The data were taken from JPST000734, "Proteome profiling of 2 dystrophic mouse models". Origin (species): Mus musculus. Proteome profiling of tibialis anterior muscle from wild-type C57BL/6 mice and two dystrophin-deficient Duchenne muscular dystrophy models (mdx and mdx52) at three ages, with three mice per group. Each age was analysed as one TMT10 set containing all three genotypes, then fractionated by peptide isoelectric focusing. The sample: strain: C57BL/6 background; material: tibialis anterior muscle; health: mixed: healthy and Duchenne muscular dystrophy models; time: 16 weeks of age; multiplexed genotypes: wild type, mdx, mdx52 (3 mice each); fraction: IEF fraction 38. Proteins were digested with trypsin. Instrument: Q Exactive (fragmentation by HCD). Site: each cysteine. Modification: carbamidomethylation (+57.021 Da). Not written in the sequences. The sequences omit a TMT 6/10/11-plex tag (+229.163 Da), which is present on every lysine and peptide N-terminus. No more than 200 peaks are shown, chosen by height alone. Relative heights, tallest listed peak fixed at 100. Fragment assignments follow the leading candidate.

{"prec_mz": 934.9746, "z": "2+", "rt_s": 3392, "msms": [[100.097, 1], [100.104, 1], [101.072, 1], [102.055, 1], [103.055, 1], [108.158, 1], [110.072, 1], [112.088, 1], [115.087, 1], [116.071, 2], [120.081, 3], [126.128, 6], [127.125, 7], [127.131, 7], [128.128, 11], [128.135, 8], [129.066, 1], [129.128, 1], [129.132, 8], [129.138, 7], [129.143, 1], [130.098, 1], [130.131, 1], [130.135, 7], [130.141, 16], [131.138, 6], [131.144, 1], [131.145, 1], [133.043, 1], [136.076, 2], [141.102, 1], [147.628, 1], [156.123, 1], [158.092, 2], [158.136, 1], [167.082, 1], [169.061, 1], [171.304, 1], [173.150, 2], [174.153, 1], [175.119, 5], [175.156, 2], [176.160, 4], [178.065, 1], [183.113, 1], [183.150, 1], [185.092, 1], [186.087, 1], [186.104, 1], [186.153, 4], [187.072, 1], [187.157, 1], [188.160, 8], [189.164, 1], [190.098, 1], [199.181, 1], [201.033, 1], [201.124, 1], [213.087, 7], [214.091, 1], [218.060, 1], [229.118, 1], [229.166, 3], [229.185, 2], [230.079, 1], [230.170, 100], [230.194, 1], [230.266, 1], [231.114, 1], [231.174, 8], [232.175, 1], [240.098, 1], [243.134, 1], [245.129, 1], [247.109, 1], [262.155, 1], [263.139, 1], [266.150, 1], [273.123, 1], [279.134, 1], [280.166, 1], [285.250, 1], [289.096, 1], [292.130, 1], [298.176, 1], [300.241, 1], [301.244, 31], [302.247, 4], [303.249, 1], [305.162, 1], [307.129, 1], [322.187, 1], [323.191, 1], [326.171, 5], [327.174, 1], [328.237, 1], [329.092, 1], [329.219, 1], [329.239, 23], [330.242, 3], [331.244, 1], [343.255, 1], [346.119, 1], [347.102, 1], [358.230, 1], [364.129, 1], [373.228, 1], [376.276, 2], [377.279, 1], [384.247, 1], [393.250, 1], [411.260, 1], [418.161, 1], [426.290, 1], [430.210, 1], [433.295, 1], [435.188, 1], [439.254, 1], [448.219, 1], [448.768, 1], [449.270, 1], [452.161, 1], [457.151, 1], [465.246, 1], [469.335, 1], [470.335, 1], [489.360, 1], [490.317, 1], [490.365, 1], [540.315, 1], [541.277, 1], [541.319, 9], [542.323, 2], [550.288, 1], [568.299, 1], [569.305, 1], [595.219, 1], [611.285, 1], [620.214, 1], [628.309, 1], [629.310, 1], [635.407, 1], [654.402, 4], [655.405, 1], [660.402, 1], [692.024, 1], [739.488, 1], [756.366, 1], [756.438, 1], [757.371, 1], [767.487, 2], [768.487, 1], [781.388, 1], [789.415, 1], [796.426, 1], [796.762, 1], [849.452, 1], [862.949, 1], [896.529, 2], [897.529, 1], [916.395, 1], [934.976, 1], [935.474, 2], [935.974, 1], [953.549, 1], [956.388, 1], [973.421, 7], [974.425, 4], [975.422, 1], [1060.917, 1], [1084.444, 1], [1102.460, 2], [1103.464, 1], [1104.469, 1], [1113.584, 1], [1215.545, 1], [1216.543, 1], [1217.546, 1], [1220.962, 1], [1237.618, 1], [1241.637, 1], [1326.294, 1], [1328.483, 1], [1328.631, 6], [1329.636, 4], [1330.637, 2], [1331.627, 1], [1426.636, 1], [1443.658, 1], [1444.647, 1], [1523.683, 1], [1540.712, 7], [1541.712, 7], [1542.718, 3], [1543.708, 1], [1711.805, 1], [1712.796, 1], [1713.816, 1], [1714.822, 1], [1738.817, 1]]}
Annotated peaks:
mz,ion
175.119,y1
322.187,y2
465.246,y3
628.309,y4
756.366,y5
916.395,y6
973.421,y7
1102.460,y8
1215.545,y9
1328.631,y10
1443.658,y11
1540.712,y12
329.239,b1
426.290,b2
541.319,b3
654.402,b4
767.487,b5
896.529,b6
953.549,b7
1113.584,b8
1241.637,b9
158.092,y1-NH3
305.162,y2-NH3
448.219,y3-NH3
611.285,y4-NH3
956.388,y7-NH3
1084.444,y8-H2O
1426.636,y11-NH3
1523.683,y12-NH3
301.244,a1
739.488,a5
934.976,parent++
169.061,internal EG-H2O
185.092,internal PD-CO
187.072,internal EG
201.124,internal DL-CO
213.087,internal PD
218.060,internal GC
229.118,internal DL
243.134,internal LE
279.134,internal YE[Methyl]-CO
289.096,internal CQ
292.130,internal QY
307.129,internal YE[Methyl]
326.171,internal PDL
329.092,internal EGC-H2O
346.119,internal GCQ
347.102,internal EGC
435.188,internal QYE[Methyl]
439.254,internal PDLL
452.161,internal CQY
568.299,internal PDLLE
595.219,internal CQYE[Methyl]
101.072,Imm-Q
102.055,Imm-E
112.088,Imm-R-NH3
120.081,Imm-F
133.043,Imm-C(cam)
136.076,Imm-Y
230.170,intact tag
126.128,reporter
127.125,reporter
127.131,reporter
128.128,reporter
128.135,reporter
129.128,reporter
129.132,reporter
129.138,reporter
129.143,reporter
130.131,reporter
130.135,reporter
130.141,reporter
131.138,reporter
131.144,reporter
131.145,reporter
214.091,internal PD 13C
302.247,a1 13C
303.249,a1 13C2
323.191,y2 13C
327.174,internal PDL 13C
330.242,b1 13C
331.244,b1 13C2
542.323,b3 13C
569.305,internal PDLLE 13C
629.310,y4 13C
655.405,b4 13C
757.371,y5 13C
768.487,b5 13C
897.529,b6 13C
935.474,parent++ 13C
935.974,parent++ 13C2
974.425,y7 13C
975.422,y7 13C2
1103.464,y8 13C
1104.469,y8 13C2
1216.543,y9 13C
1217.546,y9 13C2
1329.636,y10 13C
1330.637,y10 13C2
1541.712,y12 13C
1542.718,y12 13C2
Candidate: VPDLLEGCQYE[Methyl]FR
Probability: 90%
Modifications: methylation on E11 | Formula: C81[13C]4H130N19[15N]O25S | Precursor mass error: +0.3 ppm | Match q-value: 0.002 | Protein: Titin (Ttn, A2ASS6) | Residues: 18862-18874 | Organism: Mus musculus